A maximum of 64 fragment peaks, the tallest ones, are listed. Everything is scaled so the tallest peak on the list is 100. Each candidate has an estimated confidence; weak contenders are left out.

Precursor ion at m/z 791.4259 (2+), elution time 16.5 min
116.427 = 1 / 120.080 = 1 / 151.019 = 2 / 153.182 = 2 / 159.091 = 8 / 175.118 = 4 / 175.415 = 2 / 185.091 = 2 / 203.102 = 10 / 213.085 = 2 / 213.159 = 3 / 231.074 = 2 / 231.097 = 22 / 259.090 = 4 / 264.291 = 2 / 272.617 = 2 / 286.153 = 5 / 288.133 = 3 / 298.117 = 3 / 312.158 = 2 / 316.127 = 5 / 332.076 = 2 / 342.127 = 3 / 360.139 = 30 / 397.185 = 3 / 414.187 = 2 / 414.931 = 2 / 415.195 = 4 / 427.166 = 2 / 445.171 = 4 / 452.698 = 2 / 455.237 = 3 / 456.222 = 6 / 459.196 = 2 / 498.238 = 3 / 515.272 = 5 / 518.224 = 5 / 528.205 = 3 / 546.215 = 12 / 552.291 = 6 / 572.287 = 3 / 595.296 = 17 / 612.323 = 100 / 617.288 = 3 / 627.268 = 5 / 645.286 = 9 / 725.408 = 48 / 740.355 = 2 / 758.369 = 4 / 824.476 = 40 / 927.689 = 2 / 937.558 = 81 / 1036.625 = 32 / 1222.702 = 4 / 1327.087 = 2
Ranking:
1) TEEWVLVLPPWGR, confident, 99%
Mods: none | Molecular formula: C76H112N18O19 | Calculated mass: 1580.8351 Da | Error: +1.3 ppm | Bonds covered: 9 of 12 | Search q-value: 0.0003 | Measured neutral mass: 1580.837 Da | Order not fixed by the main ion series: T1-E2, P10-G12
Assigned peaks: 159.091 -> imm. W; 175.118 -> y1; 203.102 -> a2; 213.085 -> b2-H2O; 213.159 -> VL internal; 231.097 -> b2; 259.090 -> EE internal; 286.153 -> WV internal; 288.133 -> EW-CO internal; 298.117 -> EW-H2O internal; 316.127 -> EW internal; 342.127 -> b3-H2O; 360.139 -> b3; 397.185 -> EWV-H2O internal; 415.195 -> EWV internal; 445.171 -> EEW internal; 515.272 -> y4; 518.224 -> a4; 528.205 -> b4-H2O; 546.215 -> b4; 595.296 -> y5-NH3; 612.323 -> y5; 617.288 -> a5; 645.286 -> b5; 725.408 -> y6; 740.355 -> b6-H2O; 758.369 -> b6; 824.476 -> y7; 937.558 -> y8; 1036.625 -> y9; 1222.702 -> y10

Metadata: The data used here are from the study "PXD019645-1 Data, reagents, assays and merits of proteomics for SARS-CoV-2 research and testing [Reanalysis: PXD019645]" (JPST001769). Digestion of the proteins employed trypsin. Analysis was carried out on Orbitrap Fusion Lumos.